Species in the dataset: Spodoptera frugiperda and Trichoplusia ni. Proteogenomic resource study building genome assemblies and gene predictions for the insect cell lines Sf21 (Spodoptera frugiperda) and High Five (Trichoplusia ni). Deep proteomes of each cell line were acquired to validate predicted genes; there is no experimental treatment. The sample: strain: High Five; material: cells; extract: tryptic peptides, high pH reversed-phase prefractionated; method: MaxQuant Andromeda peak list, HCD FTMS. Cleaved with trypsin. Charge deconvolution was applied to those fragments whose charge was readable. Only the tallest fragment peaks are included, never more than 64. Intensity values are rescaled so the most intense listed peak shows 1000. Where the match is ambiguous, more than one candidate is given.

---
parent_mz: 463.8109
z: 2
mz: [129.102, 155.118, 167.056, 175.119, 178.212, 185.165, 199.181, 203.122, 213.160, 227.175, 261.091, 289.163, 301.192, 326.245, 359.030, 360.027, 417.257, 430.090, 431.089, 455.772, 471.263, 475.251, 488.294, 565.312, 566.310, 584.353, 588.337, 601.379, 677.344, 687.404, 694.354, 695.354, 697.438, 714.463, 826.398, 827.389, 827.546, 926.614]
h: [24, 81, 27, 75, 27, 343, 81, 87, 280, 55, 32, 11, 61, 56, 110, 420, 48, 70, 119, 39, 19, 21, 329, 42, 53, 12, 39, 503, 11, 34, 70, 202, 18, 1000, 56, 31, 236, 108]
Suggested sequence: VLLLANKR, probability 0.99
PTMs: none | Elemental formula: C42H79N13O10 | Calculated mass: 925.6073 Da | Mass error: -0.0 ppm | Share of listed intensity explained: 67% | Backbone bonds with an ion: 6 of 7 | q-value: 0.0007 | Neutral mass: 925.607 Da | Stretches of unproven order: N6-K7
Fragment annotation: y1 (175.119); a2 (185.165); int LL-CO (199.181); b2 (213.160); int LL (227.175); y5(2+) (301.192); b3 (326.245); y3 (417.257); y4-NH3 (471.263); y4 (488.294); y5-NH3 (584.353); y5 (601.379); y6-NH3 (697.438); y6 (714.463); y7 (827.546); precursor (926.614)